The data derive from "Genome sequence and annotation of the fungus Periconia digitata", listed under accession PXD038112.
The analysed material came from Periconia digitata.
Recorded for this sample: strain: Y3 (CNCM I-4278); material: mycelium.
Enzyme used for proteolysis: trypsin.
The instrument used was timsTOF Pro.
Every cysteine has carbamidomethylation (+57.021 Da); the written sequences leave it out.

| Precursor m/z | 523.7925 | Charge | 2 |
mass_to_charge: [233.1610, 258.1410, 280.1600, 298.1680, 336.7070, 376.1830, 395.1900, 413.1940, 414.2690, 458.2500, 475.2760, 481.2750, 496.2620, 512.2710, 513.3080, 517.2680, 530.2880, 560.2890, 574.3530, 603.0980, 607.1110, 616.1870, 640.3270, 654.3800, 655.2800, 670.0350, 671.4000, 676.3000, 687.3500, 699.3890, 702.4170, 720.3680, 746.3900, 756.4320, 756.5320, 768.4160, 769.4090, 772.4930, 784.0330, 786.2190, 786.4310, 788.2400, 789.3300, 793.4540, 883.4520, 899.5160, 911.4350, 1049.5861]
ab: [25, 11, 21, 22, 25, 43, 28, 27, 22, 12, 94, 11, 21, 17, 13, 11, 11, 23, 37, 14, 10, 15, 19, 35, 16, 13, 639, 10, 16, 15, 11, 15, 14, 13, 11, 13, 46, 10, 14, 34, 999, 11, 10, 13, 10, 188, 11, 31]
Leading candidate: FLDPVTVQK
Conf.: very high, 99%
Calculated monoisotopic mass: 1045.5808 Da; Cleavages seen: 4 of 8; Protein: CRAL-TRIO domain-containing protein (PDIGIT_LOCUS12139, A0A9W4UQL7); Position in protein: 242-250; Taxon: Periconia digitata; Observed mass: 1045.570 Da
Assigned peaks:
m/z 574.3530: y5
m/z 671.4000: y6
m/z 786.4310: y7
m/z 899.5160: y8
m/z 376.1830: b3
m/z 258.1410: y2-NH3
m/z 654.3800: y6-NH3
m/z 768.4160: y7-H2O
m/z 769.4090: y7-NH3
m/z 883.4520: b8-NH3
m/z 233.1610: a2